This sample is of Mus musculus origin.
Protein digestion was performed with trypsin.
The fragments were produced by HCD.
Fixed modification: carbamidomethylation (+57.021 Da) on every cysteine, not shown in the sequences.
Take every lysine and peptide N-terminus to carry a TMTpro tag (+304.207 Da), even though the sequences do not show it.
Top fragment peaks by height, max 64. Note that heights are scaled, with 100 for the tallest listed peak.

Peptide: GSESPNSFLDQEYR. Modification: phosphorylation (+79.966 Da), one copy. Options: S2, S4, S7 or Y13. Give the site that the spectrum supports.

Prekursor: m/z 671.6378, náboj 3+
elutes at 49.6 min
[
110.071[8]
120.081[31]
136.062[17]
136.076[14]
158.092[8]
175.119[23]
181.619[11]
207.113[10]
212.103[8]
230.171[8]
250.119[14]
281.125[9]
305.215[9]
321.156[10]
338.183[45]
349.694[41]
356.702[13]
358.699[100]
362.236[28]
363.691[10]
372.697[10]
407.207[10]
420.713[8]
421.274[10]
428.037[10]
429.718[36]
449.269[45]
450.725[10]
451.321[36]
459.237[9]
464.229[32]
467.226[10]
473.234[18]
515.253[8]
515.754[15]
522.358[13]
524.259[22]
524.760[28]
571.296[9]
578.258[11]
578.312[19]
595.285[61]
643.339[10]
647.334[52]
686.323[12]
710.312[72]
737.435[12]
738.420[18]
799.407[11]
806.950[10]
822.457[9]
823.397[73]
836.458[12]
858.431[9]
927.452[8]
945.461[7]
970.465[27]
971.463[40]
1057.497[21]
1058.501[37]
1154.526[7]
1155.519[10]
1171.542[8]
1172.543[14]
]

Take b2 at 449.269 and b3 at 578.312: this evidence fits S4 and not S2. Putting the modification on S4 matches y8 at 1057.497 and y9 at 1171.542; putting it on S7 does not. The ion evidence from y4 at 595.285, y5 at 710.312 and y6 at 823.397 matches a modified S4 and not a modification on Y13. S4 bears the modification, and the peptide is GSES(ph)PNSFLDQEYR.

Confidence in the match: secure, 99%
Annotation: {"F immonium": 120.08, "Y immonium": 136.08, "y1-NH3": 158.09, "y1": 175.12, "internal PN": 212.10, "whole tag": 305.22, "y2-NH3": 321.16, "y2": 338.18, "b1": 362.24, "a2": 421.27, "b2": 449.27, "y3": 467.23, "y4-NH3": 578.26, "b3": 578.31, "y4": 595.29, "b4-H3PO4": 647.33, "y5": 710.31, "y6": 823.40, "b6-H3PO4": 858.43, "b7-H3PO4": 945.46, "y7": 970.47, "y8": 1057.50, "y9": 1171.54}